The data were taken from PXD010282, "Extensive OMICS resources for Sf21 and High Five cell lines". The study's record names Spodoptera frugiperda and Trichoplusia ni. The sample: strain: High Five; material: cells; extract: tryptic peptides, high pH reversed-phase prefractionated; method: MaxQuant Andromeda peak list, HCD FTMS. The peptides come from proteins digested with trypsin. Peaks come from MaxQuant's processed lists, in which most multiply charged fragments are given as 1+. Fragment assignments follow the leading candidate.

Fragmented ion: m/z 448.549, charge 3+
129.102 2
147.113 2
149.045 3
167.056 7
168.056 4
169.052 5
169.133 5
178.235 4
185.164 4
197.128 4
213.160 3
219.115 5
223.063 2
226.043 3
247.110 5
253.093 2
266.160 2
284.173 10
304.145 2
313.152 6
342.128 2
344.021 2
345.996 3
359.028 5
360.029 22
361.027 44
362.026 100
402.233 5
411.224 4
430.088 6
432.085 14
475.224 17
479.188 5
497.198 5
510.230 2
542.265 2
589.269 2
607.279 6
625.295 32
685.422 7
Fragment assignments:
y1+	147.113
y2+	284.173
y5+	625.295
y5++	313.152
b2+	247.110
b4+	475.224
y1-H2O+	129.102
y2-H2O+	266.160
y4-H2O+	510.230
y5-H2O+	607.279
y5-H2O++	304.145
b4-CH4SO+	411.224
b5-CH4SO+	542.265
a2+	219.115
PED internal	342.128
PEDH internal	479.188
ID: M[Oxidation]VLDMLPEDHK
Confidence in the match: 98%
Competing matches: none found
Modifications: oxidation on M1
Molecular formula: C57H94N14O19S2
Explained intensity: 28%
Cleavages seen: 5 of 10
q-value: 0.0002
From protein: Adenylyltransferase and sulfurtransferase MOCS3 homolog (LOC113508935, A0A7E5X3X3)
Species: Trichoplusia ni
Order not shown by the fragments: M1-V2, L3-D4, M5-L6, P7-D9